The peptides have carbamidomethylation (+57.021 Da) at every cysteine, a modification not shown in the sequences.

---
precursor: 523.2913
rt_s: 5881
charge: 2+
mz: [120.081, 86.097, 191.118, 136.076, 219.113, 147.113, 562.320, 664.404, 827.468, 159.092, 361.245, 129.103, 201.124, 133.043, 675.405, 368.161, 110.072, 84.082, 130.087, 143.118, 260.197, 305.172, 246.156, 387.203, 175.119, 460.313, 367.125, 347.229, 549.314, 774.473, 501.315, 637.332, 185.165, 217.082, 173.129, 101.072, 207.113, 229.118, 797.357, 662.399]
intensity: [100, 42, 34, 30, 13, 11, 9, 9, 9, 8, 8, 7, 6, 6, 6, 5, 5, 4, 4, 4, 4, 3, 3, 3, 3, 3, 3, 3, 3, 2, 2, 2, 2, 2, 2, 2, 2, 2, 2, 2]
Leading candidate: FAYGFVTLK
Probability correct: 0.99
Modified residues: none; Formula: C53H76N10O12; Calculated monoisotopic mass: 1044.5644 Da; Error: +3.5 ppm; Intensity explained: 78%; Taxon: Dicentrarchus labrax; Neutral mass: 1044.568 Da; Residues the ladder does not order: F1-A2, G4-F5
Fragment matches: Imm-F 120.081, Imm-L/I 86.097, a2 191.118, Imm-Y 136.076, b2 219.113, y1 147.113, y6 664.404, y7 827.468, y3 361.245, y1-18 129.103, internal VT 201.124, internal YGF 368.161, Imm-K-17 84.082, y1-17 130.087, y2 260.197, y4 460.313, internal VT-28 173.129

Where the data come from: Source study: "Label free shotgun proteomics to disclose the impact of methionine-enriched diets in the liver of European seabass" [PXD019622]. Taxon: Dicentrarchus labrax. Experimental condition: material: liver; time: 85 days of feeding. Protein cleavage by trypsin. Spectra were acquired on Q Exactive.